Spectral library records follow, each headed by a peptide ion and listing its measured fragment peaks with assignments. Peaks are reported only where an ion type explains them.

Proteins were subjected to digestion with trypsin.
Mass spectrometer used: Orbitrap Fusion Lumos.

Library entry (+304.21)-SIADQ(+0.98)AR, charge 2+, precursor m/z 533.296
175.119 440 y1
229.129 113 y2-NH3
246.156 999 y2
305.213 46 cleaved tag
357.187 88 y3-H2O
375.198 972 y3
392.246 223 b1
473.197 71 y4-NH3
477.334 65 a2
490.225 73 y4
505.329 227 b2
524.293 37 prec-H2O++
548.371 51 a3
561.259 72 y5
576.367 186 b3
674.344 50 y6
691.394 701 b4
792.441 109 a5
820.436 479 b5
Posterior probability: 99%

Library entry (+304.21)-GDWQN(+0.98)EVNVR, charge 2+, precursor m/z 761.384
175.119 87 y1
214.118 24 internal VN
245.075 16 internal N(+0.98)E
274.186 37 y2
305.213 31 cleaved tag
343.161 20 internal EVN
362.234 32 b1
371.201 45 y3-NH3
388.227 25 y3
458.184 17 internal N(+0.98)EVN
477.262 254 b2
487.298 155 y4
598.326 39 y5-H2O
599.316 27 y5-NH3
616.340 999 y5
663.342 82 b3
713.355 67 y6-H2O
714.342 52 y6-NH3
731.367 245 y6
752.868 37 prec-NH3++
763.407 25 a4
791.399 127 b4
842.395 12 y7-NH3
859.423 22 y7
906.426 223 b5
1007.468 17 a6
1028.473 21 y8-NH3
1035.470 77 b6
1045.504 388 y8
1134.527 22 b7
1160.526 22 y9
1248.574 45 b8
Posterior probability: 99%

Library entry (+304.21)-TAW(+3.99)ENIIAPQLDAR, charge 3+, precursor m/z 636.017
175.118 96 y1
226.118 87 internal PQ
244.093 51 internal EN
246.155 571 y2
305.215 73 cleaved tag
341.679 43 y6-NH3++
350.192 187 y6++
406.261 236 b1
454.229 93 internal PQLD
459.289 92 b2-H2O
474.268 115 y4
477.298 560 b2
585.297 81 y5-NH3
602.321 103 y5
667.368 225 b3
682.349 109 y6-NH3
699.376 999 y6
770.413 912 y7
778.405 58 b4-H2O
796.413 376 b4
882.458 79 a5
883.497 999 y8
893.435 155 b5-NH3
910.458 732 b5
995.549 49 a6
996.583 77 y9
1023.543 217 b6
Posterior probability: 90%

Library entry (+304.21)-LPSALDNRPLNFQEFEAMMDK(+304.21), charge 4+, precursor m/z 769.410
120.080 506 immonium F
249.122 75 internal EF-CO
258.108 78 internal QE
276.133 56 internal FQ
277.118 155 internal EF
305.214 148 cleaved tag
348.155 59 internal FEA
390.303 104 a1
418.298 539 b1
451.319 696 y1
566.346 999 y2
584.373 49 b3-H2O
586.340 268 b8++
673.420 211 b4
691.408 216 b10++
697.386 738 y3
748.429 669 b11++
821.964 330 b12++
828.427 248 y4
885.991 464 b13++
899.463 172 y5
901.533 107 b6
942.002 90 b14-NH3++
950.513 975 b14++
1024.049 142 b15++
1088.571 217 b16++
1089.070 346 b16++ isotope
1124.088 216 b17++
Posterior probability: 90%